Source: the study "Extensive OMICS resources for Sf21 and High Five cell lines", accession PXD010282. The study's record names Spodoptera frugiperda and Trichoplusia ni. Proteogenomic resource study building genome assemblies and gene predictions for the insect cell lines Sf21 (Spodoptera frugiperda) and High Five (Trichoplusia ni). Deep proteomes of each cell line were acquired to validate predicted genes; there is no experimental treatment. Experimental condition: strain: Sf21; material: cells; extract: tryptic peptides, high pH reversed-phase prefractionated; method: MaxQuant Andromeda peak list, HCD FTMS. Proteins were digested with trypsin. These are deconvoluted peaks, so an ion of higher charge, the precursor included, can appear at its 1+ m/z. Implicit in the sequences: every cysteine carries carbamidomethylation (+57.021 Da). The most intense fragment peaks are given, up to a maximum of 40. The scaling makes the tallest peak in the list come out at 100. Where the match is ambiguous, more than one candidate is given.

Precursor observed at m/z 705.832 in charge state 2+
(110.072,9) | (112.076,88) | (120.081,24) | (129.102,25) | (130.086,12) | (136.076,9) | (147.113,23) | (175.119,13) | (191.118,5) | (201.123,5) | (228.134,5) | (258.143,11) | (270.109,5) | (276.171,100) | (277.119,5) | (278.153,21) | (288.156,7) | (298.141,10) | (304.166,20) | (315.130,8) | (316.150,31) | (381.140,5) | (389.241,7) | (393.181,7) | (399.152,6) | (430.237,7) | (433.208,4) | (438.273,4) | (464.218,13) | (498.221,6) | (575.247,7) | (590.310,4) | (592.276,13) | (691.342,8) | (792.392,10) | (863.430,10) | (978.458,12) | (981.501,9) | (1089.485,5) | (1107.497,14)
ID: K[Formyl]FEDATVQADMK, probability 65% / [Formyl]-KFEDATVQADMK, probability 20%
Precursor neutral mass: 1409.649 Da
Ions assigned for the first candidate:
- 120.081: imm. F
- 129.102: a_1
- 130.086: y_1-NH3
- 147.113: y_1
- 201.123: int. TV
- 228.134: int. VQ
- 276.171: a_2
- 277.119: int. FE
- 278.153: y_2
- 304.166: b_2
- 315.130: int. QAD
- 393.181: y_3
- 433.208: b_3
- 464.218: y_4
- 575.247: y_5-NH3
- 592.276: y_5
- 691.342: y_6
- 792.392: y_7
- 863.430: y_8
- 978.458: y_9
- 1089.485: y_10-H2O
- 1107.497: y_10